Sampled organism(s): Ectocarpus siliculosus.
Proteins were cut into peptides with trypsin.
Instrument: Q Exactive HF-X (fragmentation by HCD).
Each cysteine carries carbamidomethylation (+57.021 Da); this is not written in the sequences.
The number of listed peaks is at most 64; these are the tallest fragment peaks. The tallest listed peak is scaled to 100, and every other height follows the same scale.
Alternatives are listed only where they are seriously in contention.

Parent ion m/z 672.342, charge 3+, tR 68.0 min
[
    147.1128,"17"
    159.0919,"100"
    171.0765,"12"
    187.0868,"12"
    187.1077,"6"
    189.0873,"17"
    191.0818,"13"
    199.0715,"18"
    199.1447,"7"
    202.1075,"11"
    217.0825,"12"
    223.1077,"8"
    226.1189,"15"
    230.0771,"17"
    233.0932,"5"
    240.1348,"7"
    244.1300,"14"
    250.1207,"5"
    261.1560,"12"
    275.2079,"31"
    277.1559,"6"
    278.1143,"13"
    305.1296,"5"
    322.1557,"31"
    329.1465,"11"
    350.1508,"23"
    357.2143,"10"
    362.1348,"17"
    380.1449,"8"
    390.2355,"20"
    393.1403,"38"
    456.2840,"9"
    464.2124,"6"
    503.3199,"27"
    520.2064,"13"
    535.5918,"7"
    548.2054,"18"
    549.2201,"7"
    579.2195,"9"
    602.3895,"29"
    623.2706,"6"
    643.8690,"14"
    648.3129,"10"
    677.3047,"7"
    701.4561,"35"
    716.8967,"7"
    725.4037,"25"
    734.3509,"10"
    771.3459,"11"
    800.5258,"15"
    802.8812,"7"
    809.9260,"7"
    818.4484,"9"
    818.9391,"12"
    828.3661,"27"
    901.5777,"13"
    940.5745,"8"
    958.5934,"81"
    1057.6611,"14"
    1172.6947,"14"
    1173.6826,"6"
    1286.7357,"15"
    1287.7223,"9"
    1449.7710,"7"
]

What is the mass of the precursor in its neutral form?
2014.004 Da, found by subtracting 1.00728 from the m/z and multiplying the difference by 3.

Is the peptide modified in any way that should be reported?
No, none to report.

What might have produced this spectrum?
1. ESYWYNDVGTVVVIDKK (confident, 99%)

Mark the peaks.
147.1128,y1
275.2079,y2
390.2355,y3
503.3199,y4
602.3895,y5
701.4561,y6
800.5258,y7
901.5777,y8
958.5934,y9
1057.6611,y10
1172.6947,y11
1286.7357,y12
643.8690,y12++
725.4037,y13++
818.4484,y14++
217.0825,b2
380.1449,b3
187.1077,y3-NH3++
940.5745,y9-H2O
716.8967,y13-NH3++
809.9260,y14-NH3++
199.0715,b2-H2O
362.1348,b3-H2O
189.0873,a2
199.1447,int(VV)
230.0771,int(ND)
244.1300,int(DK)
250.1207,int(YN-CO)
278.1143,int(YN)
322.1557,int(YW-CO)
329.1465,int(NDV)
350.1508,int(YW)
357.2143,int(IDK)
393.1403,int(YND)
456.2840,int(VIDK)
579.2195,int(WYND)
159.0919,immonium W

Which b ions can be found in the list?
b2 and b3.

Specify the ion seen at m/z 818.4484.
Ion: y14++. m/z: 818.4484. Corresponds to the last 14 residues (WYNDVGTVVVIDKK), charge 2+.

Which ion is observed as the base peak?
The identity of the m/z 159.0919 peak is immonium W: the immonium ion of tryptophan.